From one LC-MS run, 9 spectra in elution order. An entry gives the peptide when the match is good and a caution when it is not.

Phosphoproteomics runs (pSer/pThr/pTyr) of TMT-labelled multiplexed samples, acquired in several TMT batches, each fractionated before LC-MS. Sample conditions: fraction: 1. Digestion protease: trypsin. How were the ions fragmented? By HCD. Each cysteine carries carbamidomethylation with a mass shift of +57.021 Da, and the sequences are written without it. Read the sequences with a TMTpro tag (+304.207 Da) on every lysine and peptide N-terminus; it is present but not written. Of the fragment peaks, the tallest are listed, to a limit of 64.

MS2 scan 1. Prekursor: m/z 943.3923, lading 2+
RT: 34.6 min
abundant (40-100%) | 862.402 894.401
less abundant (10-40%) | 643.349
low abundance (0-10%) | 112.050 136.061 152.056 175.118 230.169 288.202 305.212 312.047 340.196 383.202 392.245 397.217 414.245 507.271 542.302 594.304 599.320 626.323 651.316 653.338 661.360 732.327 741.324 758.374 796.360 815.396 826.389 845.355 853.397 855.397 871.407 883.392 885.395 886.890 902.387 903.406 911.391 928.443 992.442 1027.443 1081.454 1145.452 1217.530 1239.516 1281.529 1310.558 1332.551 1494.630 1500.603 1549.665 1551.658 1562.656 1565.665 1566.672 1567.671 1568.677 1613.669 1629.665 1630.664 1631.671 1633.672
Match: SDSSDSM[+15.9949]DTGAGS[+79.9663]IR (confidence 98%)
Chemical formula: C63[13C]7H118N19[15N]2O35PS | Calculated mass: 1884.7733 Da | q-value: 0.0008 | Observed mass: 1884.770 Da
Fragment ions: y1 +R = 175.118; y2 +I = 288.202; y7 = 741.324; b1 +S = 392.245; b2 +D = 507.271; b3 +S = 594.304; b5 +SD = 796.360; b6 +S = 883.392; b8 +M[+15.9949]D = 1145.452; y4-H3PO4 = 414.245; y6-H3PO4 = 542.302; y7-H3PO4 = 643.349; y8-H3PO4 = 758.374; y10-H3PO4 = 992.442; y13-H3PO4 = 1281.529; b8-CH4SO = 1081.454; b10-CH4SO = 1239.516; b11-CH4SO = 1310.558; b13-H3PO4 = 1500.603; a6 = 855.397; precursor-H3PO4++ = 894.401; precursor-CH4SO++ = 911.391; tag ion = 305.212

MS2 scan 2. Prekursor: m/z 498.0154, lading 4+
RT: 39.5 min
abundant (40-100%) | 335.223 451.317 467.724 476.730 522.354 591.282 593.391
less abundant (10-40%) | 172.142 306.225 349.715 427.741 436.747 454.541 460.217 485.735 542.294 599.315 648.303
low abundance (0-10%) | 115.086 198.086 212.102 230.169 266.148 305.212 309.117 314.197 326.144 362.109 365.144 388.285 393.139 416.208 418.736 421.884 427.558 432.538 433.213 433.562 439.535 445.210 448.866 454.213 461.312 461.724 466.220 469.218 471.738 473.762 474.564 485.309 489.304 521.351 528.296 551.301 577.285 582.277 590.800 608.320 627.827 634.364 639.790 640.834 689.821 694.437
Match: RPS[+79.9663]ASSPNNTAAK (confidence 85%) or RPSASS[+79.9663]PNNTAAK (confidence 10%)
The doubt is over which residue is modified.
Chemical formula: C68[13C]14H140N21[15N]4O29P | Calculated mass: 1988.0337 Da | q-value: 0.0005 | Observed mass: 1988.032 Da
Fragment ions (best match): y1 +K = 451.317; y2 +A = 522.354; y3 +A = 593.391; y4 +T = 694.437; b1 +R = 461.312; b6++ = 485.735; b8++ +PN = 591.282; b9++ +N = 648.303; b3-H3PO4++ = 314.197; b4-H3PO4++ = 349.715; b5-H2O++ = 433.213; b6-H3PO4++ = 436.747; b6-H2O++ = 476.730; b8-H3PO4++ = 542.294; b8-H2O++ = 582.277; b9-H3PO4++ = 599.315; b9-NH3++ = 639.790; b10-H2O++ = 689.821; int(PN) = 212.102; int(PNN) = 326.144; tag ion = 305.212

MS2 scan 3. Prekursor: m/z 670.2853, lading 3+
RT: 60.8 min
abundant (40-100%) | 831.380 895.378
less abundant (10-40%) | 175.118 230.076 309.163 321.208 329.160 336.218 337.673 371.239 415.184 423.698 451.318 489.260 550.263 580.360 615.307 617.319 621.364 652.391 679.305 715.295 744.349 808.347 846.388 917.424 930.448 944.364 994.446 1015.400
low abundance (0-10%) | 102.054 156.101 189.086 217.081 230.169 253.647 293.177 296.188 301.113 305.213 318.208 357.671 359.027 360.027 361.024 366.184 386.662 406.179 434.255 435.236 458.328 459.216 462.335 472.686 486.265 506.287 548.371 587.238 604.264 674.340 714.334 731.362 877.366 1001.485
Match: S[+79.9663]DQGGDAVSEEDM[+15.9949]LR (confidence 99%)
Chemical formula: C70[13C]7H127N20[15N]2O36PS | Calculated mass: 2007.8417 Da | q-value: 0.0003 | Observed mass: 2007.834 Da
Fragment ions: y1 +R = 175.118; y3 +M[+15.9949]L = 435.236; y4 +D = 550.263; y5 +E = 679.305; y6 +E = 808.347; y7 +S = 895.378; y8 +V = 994.446; b2 +S[+79.9663]D = 587.238; b3 +Q = 715.295; b6 +GGD = 944.364; b7 +A = 1015.400; y3-CH4SO = 371.239; y4-CH4SO = 486.265; y5-CH4SO = 615.307; y6-CH4SO = 744.349; y7-CH4SO = 831.380; y7-H2O = 877.366; y8-CH4SO = 930.448; y9-CH4SO = 1001.485; b2-H3PO4 = 489.260; b3-H3PO4 = 617.319; b4-H3PO4 = 674.340; b5-H3PO4 = 731.362; b6-H3PO4 = 846.388; b7-H3PO4 = 917.424; int(SE-CO) = 189.086; int(SE) = 217.081; int(GGD) = 230.076; int(DQG) = 301.113; Imm-E = 102.054; tag ion = 305.213

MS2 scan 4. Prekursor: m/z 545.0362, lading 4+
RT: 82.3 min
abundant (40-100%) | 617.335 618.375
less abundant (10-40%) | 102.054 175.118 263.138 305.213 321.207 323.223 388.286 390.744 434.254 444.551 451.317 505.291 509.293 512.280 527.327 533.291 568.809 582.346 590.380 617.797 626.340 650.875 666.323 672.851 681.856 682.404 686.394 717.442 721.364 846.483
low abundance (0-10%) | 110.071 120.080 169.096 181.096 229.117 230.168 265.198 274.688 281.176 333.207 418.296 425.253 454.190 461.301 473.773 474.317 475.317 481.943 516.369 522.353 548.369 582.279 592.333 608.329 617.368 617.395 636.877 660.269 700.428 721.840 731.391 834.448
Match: EALVEPASES[+79.9663]PRPALAR (confidence 98%)
Chemical formula: C85[13C]7H155N24[15N]2O32P | Calculated mass: 2176.1214 Da | Observed mass: 2176.116 Da
Fragment ions: y1 +R = 175.118; y5 = 527.327; y7++ +PR = 390.744; y10++ +SES[+79.9663] = 582.279; y11++ +A = 617.797; y12++ +P = 666.323; y12+++ = 444.551; b1 +E = 434.254; b2 +A = 505.291; b3 +L = 618.375; b4 +V = 717.442; b5 +E = 846.483; y8-H3PO4++ = 425.253; y10-H3PO4++ = 533.291; y11-H3PO4++ = 568.809; y12-H3PO4++ = 617.335; y13-H3PO4++ = 681.856; y13-H2O++ = 721.840; y14-H3PO4++ = 731.391; a3 = 590.380; int(PA) = 169.096; int(VE) = 229.117; Imm-E = 102.054; tag ion = 305.213

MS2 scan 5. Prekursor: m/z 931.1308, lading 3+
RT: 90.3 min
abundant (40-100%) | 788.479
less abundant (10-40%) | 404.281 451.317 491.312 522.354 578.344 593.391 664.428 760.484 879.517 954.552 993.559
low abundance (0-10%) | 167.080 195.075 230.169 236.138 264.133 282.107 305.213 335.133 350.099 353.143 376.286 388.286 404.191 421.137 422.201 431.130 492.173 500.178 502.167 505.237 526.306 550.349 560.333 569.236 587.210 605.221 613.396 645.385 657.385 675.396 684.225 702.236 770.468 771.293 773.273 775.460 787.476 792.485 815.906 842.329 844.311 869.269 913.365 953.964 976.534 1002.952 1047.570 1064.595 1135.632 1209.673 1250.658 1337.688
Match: VSSPLPS[+79.9663]PSAM[+15.9949]SDAANSQAAAK (confidence 98%)
Chemical formula: C102[13C]14H194N27[15N]4O43PS | Calculated mass: 2790.3756 Da | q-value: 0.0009 | Observed mass: 2790.371 Da
Fragment ions: y1 +K = 451.317; y2 +A = 522.354; y3 +A = 593.391; y4 +A = 664.428; y5 +Q = 792.485; y6 +S = 879.517; y7 +N = 993.559; y8 +A = 1064.595; y9 +A = 1135.632; y10 +D = 1250.658; y11 +S = 1337.688; b1 +V = 404.281; b2 +S = 491.312; b3 +S = 578.344; b4 +P = 675.396; b5 +L = 788.479; y5-NH3 = 775.460; y7-NH3 = 976.534; y8-NH3 = 1047.570; b3-H2O = 560.333; b4-H2O = 657.385; b5-H2O = 770.468; b7-H3PO4 = 954.552; b10-H3PO4 = 1209.673; a1 = 376.286; a3 = 550.349; a5 = 760.484; int(M[+15.9949]SD) = 350.099; int(AM[+15.9949]SD) = 421.137; int(PSAM[+15.9949]SD) = 605.221; tag ion = 305.213

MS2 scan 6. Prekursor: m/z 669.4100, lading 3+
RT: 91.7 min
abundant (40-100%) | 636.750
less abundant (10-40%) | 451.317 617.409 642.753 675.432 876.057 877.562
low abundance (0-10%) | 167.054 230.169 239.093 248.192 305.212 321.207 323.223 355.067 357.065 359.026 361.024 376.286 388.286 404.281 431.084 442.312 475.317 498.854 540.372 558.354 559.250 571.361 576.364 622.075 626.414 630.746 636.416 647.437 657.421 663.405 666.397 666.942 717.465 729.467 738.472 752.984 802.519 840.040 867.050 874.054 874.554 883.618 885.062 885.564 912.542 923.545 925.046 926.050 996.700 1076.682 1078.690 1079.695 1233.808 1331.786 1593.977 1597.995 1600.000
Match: VATVPGT[+79.9663]LKK (confidence 99%)
Chemical formula: C70[13C]21H160N15[15N]6O25P | Calculated mass: 2005.2158 Da | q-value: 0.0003 | Observed mass: 2005.208 Da
Fragment ions: y1 +K = 451.317; y2 +K = 883.618; y2++ = 442.312; y3 +L = 996.700; y3++ = 498.854; y6 +PGT[+79.9663] = 1331.786; y6++ = 666.397; b1 +V = 404.281; b2 +A = 475.317; b3 +T = 576.364; b4 +V = 675.432; y4-H3PO4++ = 540.372; y6-H3PO4 = 1233.808; y6-H3PO4++ = 617.409; y7-H3PO4++ = 666.942; y8-H3PO4++ = 717.465; y9-H3PO4++ = 752.984; b3-H2O = 558.354; b4-H2O = 657.421; b7-H3PO4 = 912.542; b9-H3PO4++ = 729.467; a1 = 376.286; a4 = 647.437; precursor-H3PO4+++ = 636.750; precursor-H2O+++ = 663.405; tag ion = 305.212

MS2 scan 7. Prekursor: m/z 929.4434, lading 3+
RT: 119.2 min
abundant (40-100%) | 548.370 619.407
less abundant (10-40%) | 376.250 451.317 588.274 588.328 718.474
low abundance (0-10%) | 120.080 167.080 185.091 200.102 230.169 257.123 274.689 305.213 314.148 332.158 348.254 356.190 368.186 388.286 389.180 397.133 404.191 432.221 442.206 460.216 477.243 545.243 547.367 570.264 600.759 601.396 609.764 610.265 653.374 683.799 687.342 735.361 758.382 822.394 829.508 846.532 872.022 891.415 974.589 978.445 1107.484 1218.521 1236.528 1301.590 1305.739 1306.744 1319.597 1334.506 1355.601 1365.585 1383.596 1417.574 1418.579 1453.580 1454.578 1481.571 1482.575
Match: APDM[+15.9949]SS[+79.9663]SEEFPSFGAQVAPK (confidence 60%) or APDM[+15.9949]SSS[+79.9663]EEFPSFGAQVAPK (confidence 35%)
The doubt is over which residue is modified.
Observed mass: 2785.308 Da
Fragment ions (best match): y1 +K = 451.317; y2 +P = 548.370; y2++ = 274.689; y3 +A = 619.407; y4 +V = 718.474; y5 +Q = 846.532; y7 +GA = 974.589; y10 +PSF = 1305.739; y10++ = 653.374; b1 +A = 376.250; b3 +PD = 588.328; b4 +M[+15.9949] = 735.361; b5 +S = 822.394; b9 = 1334.506; b10 +F = 1481.571; y3-H2O = 601.396; y5-NH3 = 829.508; b6-H3PO4 = 891.415; b7-H3PO4 = 978.445; b8-H3PO4 = 1107.484; b9-H3PO4 = 1236.528; b10-H3PO4 = 1383.596; b10-CH4SO = 1417.574; a1 = 348.254; a10 = 1453.580; int(PS-H2O) = 167.080; int(PS) = 185.091; int(AQ) = 200.102; int(GAQ) = 257.123; int(FPS-H2O) = 314.148; int(FPS) = 332.158; int(GAQV) = 356.190; int(PSFG) = 389.180; int(FGAQ) = 404.191; int(PSFGA) = 460.216; int(PSFGAQ) = 588.274; Imm-F = 120.080; tag ion = 305.213; y10 iso1 = 1306.744; b10-CH4SO iso1 = 1418.579; a10 iso1 = 1454.578; b10 iso1 = 1482.575

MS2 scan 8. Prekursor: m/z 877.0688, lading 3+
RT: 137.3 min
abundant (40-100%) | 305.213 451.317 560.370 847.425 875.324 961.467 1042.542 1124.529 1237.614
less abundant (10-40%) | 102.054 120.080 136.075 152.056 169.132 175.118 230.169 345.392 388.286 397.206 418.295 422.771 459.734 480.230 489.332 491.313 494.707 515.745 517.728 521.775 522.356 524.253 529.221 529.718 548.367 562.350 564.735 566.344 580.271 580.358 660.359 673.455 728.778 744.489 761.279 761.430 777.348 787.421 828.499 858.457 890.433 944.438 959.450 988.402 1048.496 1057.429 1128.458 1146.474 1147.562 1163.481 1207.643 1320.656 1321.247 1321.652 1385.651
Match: S[+79.9663]CENLSAVM[+15.9949]LYNPGLEFER (confidence 98%)
Chemical formula: C104[13C]7H175N26[15N]2O39PS2 | Calculated mass: 2628.1926 Da | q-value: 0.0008 | Observed mass: 2628.185 Da
Fragment ions: y1 +R = 175.118; y4 +EFE = 580.271; y7 +PGL = 847.425; y8 +N = 961.467; y9 +Y = 1124.529; y10 +L = 1237.614; b3 +S[+79.9663]CE = 761.279; b4 +N = 875.324; b5 +L = 988.402; b7 +SA = 1146.474; y8-NH3 = 944.438; y11-CH4SO = 1320.656; b4-H3PO4 = 777.348; b5-H3PO4 = 890.433; b6-H2O = 1057.429; b7-H3PO4 = 1048.496; b7-H2O = 1128.458; b8-H3PO4 = 1147.562; int(PGLE) = 397.206; Imm-E = 102.054; Imm-F = 120.080; Imm-Y = 136.075; tag ion = 305.213

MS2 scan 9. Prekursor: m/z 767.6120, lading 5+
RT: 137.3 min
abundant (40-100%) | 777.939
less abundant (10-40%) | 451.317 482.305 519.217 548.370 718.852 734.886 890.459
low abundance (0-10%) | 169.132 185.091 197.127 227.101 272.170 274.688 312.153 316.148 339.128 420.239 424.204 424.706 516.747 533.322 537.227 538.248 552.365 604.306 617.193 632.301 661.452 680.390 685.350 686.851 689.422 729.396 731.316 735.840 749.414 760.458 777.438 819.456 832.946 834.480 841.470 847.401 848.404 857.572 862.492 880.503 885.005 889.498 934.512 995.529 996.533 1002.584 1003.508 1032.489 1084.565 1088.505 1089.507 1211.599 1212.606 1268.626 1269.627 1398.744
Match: SSTRT[+79.9663]PELIVPVDPELQPSTSTEQPVIPK (confidence 45%) or S[+79.9663]STRTPELIVPVDPELQPSTSTEQPVIPK (confidence 15%) or SS[+79.9663]TRTPELIVPVDPELQPSTSTEQPVIPK (confidence 15%) or SST[+79.9663]RTPELIVPVDPELQPSTSTEQPVIPK (confidence 5%)
The doubt is over which residue is modified.
Observed mass: 3833.024 Da
Fragment ions (best match): y1 +K = 451.317; y2 +P = 548.370; y2++ = 274.688; y3 +I = 661.452; y5 +PV = 857.572; b9++ = 685.350; b10++ +V = 734.886; b12++ +PV = 832.946; b13++ +D = 890.459; b15++ +PE = 1003.508; b5-H3PO4 = 819.456; b13-H3PO4++ = 841.470; int(PVD) = 312.153; int(PVDPE) = 538.248